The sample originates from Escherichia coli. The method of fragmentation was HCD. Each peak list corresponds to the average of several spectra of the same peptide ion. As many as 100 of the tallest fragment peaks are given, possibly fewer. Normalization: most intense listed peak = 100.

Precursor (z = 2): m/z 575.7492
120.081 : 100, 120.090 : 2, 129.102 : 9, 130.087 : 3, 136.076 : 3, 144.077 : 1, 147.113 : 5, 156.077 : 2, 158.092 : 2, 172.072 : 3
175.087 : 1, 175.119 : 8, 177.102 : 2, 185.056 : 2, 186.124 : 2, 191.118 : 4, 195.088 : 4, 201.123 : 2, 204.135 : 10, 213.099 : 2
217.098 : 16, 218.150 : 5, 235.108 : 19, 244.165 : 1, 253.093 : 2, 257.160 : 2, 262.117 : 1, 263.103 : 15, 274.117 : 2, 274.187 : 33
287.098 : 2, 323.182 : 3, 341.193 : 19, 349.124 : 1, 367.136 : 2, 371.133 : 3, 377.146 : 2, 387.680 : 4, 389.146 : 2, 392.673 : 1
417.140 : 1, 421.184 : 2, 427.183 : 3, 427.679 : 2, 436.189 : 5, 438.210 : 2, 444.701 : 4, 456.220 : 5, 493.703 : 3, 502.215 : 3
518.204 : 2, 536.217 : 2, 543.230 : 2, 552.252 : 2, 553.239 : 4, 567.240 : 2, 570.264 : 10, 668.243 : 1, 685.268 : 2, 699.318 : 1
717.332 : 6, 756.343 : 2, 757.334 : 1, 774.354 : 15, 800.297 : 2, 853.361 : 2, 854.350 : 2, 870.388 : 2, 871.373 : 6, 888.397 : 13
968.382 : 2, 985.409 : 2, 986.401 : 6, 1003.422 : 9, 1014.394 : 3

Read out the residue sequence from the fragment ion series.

Neutral mass 1149.484 Da (precursor m/z 575.7492, 2+).

Reading the y ions from the C-terminus, with water plus a proton (19.018) as the start:
y1 147.113: +128.095 = K
y2 204.135: +57.022 = G
y3 341.193: +137.058 = H
y4 456.220: +115.027 = D
y5 570.264: +114.044 = N
y6 717.332: +147.068 = F
y7 774.354: +57.022 = G
y8 888.397: +114.043 = N
y9 1003.422: +115.025 = D
Interval from the last y ion to the full peptide (MH+): 147.07 = F

The b ladder begins at 1.007 (a proton) and is read from the N-terminus:
b2 263.103: +262.096 = a gap, perhaps D + F, or M + M
b3 377.146: +114.043 = N

The peptide that matches is FDNGFNDHGK, with a calculated mass of 1149.484 Da.

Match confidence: confident, 99%
Peak labels:
  120.081 F immonium
  129.102 y1-H2O
  130.087 y1-NH3
  144.077 internal-NG-CO
  147.113 y1
  172.072 internal-NG
  186.124 y2-H2O
  195.088 internal-HG
  204.135 y2
  235.108 a2
  253.093 internal-DH
  262.117 internal-FN
  263.103 b2
  287.098 internal-DNG
  323.182 y3-H2O
  341.193 y3
  367.136 internal-NDH
  377.146 b3
  387.680 y7^2+
  417.140 b4-NH3
  436.189 y8-NH3^2+
  438.210 y4-H2O
  444.701 y8^2+
  456.220 y4
  502.215 y9^2+
  552.252 y5-H2O
  553.239 y5-NH3
  567.240 precursor-NH3^2+
  570.264 y5
  699.318 y6-H2O
  717.332 y6
  756.343 y7-H2O
  757.334 y7-NH3
  774.354 y7
  870.388 y8-H2O
  871.373 y8-NH3
  888.397 y8
  985.409 y9-H2O
  1003.422 y9